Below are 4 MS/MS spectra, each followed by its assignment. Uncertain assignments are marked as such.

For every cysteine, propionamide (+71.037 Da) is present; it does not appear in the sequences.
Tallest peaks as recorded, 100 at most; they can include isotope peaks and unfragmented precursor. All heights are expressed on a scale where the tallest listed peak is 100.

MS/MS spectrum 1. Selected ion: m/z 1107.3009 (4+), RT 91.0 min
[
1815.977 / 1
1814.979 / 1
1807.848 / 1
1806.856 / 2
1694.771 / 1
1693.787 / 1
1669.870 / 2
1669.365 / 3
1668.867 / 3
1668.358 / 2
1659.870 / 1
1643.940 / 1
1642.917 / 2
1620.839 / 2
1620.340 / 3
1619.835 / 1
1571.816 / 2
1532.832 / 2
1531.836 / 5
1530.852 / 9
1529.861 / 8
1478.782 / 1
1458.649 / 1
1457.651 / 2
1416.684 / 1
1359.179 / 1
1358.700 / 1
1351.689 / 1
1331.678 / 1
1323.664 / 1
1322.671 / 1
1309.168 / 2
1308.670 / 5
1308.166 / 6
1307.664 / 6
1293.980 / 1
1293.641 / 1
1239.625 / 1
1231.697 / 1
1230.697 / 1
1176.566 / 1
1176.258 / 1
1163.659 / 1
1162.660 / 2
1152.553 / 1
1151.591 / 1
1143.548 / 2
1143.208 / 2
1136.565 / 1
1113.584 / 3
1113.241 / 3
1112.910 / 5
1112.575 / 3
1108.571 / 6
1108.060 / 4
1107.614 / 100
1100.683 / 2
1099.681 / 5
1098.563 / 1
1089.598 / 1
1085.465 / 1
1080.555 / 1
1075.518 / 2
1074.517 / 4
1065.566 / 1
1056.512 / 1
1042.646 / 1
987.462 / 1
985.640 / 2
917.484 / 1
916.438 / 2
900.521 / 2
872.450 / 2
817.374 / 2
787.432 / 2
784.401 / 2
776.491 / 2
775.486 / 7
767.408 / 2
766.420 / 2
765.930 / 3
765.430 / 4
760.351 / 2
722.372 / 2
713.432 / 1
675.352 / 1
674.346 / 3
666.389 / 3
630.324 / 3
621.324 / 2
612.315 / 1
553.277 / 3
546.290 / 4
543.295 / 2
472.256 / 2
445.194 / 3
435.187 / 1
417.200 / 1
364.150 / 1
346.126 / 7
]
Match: not identified
Neutral mass: 4425.174 Da

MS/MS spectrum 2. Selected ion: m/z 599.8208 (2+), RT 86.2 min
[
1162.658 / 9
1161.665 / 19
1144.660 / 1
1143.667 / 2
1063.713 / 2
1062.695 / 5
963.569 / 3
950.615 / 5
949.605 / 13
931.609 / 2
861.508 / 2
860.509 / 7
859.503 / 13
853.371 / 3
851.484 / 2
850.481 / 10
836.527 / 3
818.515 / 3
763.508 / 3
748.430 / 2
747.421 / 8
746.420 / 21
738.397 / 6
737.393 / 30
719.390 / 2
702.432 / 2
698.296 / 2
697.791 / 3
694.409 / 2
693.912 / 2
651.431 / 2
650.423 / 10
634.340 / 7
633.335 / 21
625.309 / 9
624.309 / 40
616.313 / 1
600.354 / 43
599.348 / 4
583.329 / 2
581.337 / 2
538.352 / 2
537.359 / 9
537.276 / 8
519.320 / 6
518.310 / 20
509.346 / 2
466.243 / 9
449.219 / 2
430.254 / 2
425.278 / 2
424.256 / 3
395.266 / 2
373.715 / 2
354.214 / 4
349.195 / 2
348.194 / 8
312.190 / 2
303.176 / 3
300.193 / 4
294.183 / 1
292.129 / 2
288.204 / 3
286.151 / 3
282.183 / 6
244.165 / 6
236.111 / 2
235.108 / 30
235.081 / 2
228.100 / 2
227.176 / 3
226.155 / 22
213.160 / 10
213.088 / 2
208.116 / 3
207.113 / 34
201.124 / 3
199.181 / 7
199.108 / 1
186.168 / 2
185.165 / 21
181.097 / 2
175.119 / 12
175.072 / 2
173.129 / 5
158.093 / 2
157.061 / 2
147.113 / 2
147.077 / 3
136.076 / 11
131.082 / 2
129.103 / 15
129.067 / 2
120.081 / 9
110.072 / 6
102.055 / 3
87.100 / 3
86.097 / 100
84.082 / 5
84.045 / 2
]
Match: no reliable match
Neutral mass: 1197.627 Da

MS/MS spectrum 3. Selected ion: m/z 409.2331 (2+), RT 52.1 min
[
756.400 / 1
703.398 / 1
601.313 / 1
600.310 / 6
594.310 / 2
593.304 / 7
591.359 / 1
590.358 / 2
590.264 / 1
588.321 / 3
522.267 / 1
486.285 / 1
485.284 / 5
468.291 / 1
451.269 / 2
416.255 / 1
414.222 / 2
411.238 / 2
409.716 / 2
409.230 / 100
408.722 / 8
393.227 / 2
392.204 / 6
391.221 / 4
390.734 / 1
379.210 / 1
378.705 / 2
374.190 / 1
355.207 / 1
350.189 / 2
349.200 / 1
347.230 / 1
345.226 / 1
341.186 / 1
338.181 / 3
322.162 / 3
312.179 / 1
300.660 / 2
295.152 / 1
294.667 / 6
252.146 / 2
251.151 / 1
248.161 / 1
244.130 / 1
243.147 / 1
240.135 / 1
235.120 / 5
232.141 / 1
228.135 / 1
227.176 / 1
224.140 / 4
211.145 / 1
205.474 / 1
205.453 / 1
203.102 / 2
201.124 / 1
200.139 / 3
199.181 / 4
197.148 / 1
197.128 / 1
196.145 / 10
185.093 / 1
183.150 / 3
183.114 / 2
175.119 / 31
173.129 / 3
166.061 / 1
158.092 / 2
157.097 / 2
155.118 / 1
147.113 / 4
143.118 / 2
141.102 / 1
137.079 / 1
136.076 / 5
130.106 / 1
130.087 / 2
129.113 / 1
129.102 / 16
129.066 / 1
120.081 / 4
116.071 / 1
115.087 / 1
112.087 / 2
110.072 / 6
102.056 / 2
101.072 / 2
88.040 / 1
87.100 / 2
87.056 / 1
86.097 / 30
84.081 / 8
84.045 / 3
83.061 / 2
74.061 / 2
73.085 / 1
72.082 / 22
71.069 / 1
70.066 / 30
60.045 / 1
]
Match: no peptide assigned
Neutral mass: 816.452 Da

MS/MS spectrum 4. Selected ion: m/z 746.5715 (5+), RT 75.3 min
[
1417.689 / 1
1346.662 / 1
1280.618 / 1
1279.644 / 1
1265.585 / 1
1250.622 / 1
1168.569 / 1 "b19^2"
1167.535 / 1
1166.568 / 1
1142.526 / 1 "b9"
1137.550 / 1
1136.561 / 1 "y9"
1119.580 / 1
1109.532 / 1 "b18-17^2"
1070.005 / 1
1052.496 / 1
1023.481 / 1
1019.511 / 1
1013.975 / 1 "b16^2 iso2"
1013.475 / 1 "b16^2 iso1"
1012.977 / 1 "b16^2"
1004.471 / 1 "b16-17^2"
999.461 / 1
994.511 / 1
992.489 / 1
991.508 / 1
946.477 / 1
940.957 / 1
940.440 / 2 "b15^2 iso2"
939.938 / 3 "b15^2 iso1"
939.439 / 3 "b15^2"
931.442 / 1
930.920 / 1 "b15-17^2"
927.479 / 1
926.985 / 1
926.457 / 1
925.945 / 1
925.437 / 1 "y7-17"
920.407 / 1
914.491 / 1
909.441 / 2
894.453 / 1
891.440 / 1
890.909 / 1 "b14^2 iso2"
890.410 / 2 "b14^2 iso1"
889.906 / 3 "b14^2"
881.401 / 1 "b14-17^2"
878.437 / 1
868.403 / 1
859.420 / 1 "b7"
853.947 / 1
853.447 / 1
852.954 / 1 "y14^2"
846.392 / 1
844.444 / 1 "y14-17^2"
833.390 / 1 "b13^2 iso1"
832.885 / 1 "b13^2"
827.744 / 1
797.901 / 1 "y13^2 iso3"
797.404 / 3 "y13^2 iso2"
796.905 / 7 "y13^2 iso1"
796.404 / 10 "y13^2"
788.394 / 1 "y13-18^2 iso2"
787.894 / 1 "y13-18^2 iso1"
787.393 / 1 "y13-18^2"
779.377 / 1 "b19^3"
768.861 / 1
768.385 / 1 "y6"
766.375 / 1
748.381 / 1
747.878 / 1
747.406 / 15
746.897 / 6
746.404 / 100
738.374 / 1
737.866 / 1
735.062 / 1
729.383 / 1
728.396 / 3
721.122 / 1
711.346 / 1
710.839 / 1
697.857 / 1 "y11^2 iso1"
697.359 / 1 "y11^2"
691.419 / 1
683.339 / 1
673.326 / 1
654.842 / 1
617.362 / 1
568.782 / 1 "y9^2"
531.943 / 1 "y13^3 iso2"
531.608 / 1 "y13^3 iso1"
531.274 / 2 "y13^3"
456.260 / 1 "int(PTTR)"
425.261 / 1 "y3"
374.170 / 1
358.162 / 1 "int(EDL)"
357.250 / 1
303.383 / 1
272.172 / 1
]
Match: WTVHYTAPWHQQENVFLPTTRPPCVEDLHR
Posterior probability: 90%
Cleavages seen: 11 of 29
Source protein: NHS-like protein 1 (NHSL1, Q5SYE7)
Neutral mass: 3727.821 Da

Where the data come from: Source species: Homo sapiens. The protease used was trypsin. Mass spectrometer: Q Exactive HF. Fragmentation method: HCD.